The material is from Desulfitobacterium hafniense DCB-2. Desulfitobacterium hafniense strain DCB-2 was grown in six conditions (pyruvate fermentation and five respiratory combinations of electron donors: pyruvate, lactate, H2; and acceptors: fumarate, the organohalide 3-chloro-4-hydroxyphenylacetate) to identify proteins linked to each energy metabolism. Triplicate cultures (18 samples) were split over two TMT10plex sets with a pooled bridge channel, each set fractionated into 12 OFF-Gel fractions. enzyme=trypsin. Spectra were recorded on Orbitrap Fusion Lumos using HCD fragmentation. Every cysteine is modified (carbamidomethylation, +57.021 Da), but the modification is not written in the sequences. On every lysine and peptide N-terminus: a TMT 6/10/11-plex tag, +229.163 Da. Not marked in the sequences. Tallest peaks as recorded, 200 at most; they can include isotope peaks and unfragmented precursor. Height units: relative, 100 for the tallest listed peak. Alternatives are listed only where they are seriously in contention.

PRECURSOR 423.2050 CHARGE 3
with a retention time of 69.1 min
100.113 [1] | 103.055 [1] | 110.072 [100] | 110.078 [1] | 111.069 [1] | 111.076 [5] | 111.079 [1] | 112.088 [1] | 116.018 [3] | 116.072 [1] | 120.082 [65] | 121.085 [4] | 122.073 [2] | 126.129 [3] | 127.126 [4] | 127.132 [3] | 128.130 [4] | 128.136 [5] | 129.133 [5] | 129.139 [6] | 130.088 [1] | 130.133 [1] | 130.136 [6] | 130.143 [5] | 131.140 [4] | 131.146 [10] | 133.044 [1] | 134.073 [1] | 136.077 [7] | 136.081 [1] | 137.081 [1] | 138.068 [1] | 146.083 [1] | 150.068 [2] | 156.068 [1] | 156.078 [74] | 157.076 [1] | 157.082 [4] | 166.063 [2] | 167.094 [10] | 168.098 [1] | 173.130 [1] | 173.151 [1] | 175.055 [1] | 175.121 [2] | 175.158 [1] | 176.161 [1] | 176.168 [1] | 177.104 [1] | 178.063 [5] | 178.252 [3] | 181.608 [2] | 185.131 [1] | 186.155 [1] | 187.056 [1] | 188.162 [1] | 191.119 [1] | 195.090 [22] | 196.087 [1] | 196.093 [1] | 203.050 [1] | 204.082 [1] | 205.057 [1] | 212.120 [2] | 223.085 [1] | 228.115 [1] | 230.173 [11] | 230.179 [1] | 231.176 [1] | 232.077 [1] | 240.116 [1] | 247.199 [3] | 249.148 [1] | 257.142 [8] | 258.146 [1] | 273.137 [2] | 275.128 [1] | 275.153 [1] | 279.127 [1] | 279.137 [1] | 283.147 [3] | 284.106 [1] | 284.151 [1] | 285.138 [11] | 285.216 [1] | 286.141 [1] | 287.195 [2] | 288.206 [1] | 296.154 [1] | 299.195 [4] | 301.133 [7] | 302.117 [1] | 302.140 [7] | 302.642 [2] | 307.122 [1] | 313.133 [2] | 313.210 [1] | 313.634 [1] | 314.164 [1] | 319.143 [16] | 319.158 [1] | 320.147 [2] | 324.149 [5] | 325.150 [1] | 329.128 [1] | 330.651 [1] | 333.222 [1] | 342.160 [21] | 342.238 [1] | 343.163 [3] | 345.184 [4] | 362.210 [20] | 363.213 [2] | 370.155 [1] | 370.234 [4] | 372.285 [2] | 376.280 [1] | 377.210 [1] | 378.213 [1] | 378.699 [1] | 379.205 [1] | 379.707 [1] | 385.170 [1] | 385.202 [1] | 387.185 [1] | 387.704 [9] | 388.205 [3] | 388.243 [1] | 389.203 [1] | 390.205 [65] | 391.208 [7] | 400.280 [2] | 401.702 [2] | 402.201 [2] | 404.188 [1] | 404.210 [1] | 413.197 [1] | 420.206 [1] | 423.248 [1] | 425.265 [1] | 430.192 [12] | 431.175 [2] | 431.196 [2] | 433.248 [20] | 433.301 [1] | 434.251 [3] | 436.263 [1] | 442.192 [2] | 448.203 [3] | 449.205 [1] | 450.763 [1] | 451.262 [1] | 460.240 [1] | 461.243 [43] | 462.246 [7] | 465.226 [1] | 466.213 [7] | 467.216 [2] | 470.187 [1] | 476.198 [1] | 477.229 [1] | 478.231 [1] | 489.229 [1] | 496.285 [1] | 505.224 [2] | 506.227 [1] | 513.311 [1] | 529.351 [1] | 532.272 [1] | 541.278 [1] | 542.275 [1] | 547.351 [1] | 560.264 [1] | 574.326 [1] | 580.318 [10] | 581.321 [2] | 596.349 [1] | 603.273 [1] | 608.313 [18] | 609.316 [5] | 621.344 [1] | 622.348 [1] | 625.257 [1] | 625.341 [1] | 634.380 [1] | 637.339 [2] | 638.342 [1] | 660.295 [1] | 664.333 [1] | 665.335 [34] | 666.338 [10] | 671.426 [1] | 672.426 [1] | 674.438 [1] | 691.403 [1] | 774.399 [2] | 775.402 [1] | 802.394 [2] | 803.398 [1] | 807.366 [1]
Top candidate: CAFGHFYH (99%)
Chemical formula: C57[13C]4H79N14[15N]O13S | Precursor error: +9.8 ppm | Explained intensity: 82% | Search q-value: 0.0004 | Protein: Methyl-accepting chemotaxis sensory transducer (Dhaf_2177, B8FSK0) | Protein positions: 402-409 | Organism: Desulfitobacterium hafniense | Termini: one end was not made by the enzyme
Annotation:
imm(H) 110.072
y1+ 156.078
imm(F) 120.082
b1+ 390.205
b2+ 461.243
b4+ 665.335
internal GH 195.090
internal FGH 342.160
a1+ 362.210
a2+ 433.248
b3+ 608.313
y2+ 319.143
whole tag 230.173
internal HF 285.138
a3+ 580.318
b4+ iso1 666.338
internal GH-CO 167.094
reporter 131.146
internal HF-CO 257.142
y2-H2O+ 301.133
imm(Y) 136.077
y4++ 302.140
b2+ iso1 462.246
y3+ 466.213
b1+ iso1 391.208
reporter 130.136
reporter 129.139
b3+ iso1 609.316
reporter 130.143
reporter 129.133
imm(H) iso1 111.076
reporter 128.136
reporter 127.126
reporter 128.130
reporter 131.140
imm(F) iso1 121.085
y1+ iso1 157.082
y3-H2O+ 448.203
reporter 127.132
reporter 126.129
internal FGH iso1 343.163
a2+ iso1 434.251
a5+ 774.399
b5++ 401.702
y4++ iso1 302.642
y3+ iso1 467.216
b5+ 802.394
a4+ 637.339
a3+ iso1 581.321
y2+ iso1 320.147
internal GHFY 505.224
a1+ iso1 363.213
b5++ iso1 402.201
y4+ 603.273
internal GH iso1 196.093
internal FGHF 489.229
y5+ 660.295
b5+ iso1 803.398
internal HF iso1 286.141
internal AFGH 413.197
internal HF-CO iso1 258.146
y1-H2O+ 138.068
whole tag iso1 231.176
a5+ iso1 775.402
y5++ 330.651
y3-H2O+ iso1 449.205
imm(C(cam)) 133.044
a4+ iso1 638.342
y6+ 807.366
imm(Y) iso1 137.081
internal GHFY iso1 506.227
reporter 130.133
y6++ 404.188
internal GH-CO iso1 168.098